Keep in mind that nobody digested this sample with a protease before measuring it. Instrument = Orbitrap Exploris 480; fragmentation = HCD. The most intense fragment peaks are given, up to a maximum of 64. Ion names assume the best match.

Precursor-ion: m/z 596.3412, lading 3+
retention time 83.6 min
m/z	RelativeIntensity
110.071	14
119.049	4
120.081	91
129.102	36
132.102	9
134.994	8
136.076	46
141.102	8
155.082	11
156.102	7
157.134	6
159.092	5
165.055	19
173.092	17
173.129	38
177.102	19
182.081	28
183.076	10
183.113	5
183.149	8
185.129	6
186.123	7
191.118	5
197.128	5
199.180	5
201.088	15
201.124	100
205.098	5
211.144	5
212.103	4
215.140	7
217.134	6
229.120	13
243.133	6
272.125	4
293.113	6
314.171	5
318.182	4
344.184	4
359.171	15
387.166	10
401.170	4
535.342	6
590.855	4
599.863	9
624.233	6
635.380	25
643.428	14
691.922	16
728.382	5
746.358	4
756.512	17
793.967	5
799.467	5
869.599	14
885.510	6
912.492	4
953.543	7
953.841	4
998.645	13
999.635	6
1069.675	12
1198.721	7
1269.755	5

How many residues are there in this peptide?
The peptide has 16 residues.

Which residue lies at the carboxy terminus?
Leucine or isoleucine (L/I).

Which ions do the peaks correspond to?
ion	m/z
y1 +I	132.10
y5	643.43
y6 +L	756.51
y7 +L	869.60
y8 +E	998.65
y9 +A	1069.68
y9²⁺	535.34
y10 +E	1198.72
y10²⁺	599.86
y11 +A	1269.76
y11²⁺	635.38
y12²⁺ +L	691.92
y14²⁺ +GF	793.97
b2 +EA	201.09
y10-H2O²⁺	590.86
b2-H2O	183.08
b4-H2O	387.17
a2	173.09
int AEA	272.13
int LAE	314.17
int GFL	318.18
int AEAE	401.17
Imm-F	120.08

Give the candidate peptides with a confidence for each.
EAGFLAEAELLNLRKI (prob. 99%)

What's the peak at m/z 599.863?
m/z 599.863 is due to y10²⁺, that is, the last 10 residues (EAELLNLRKI), charge 2+.

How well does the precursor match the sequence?
Against the calculated m/z of 596.3402, the error is +1.6 ppm.

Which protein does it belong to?
Transketolase (TKT, P29401, Homo sapiens), residues 88 to 103.

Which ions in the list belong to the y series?
y1, y5, y6, y7, y8, y9, y10, y11, y12 and y14.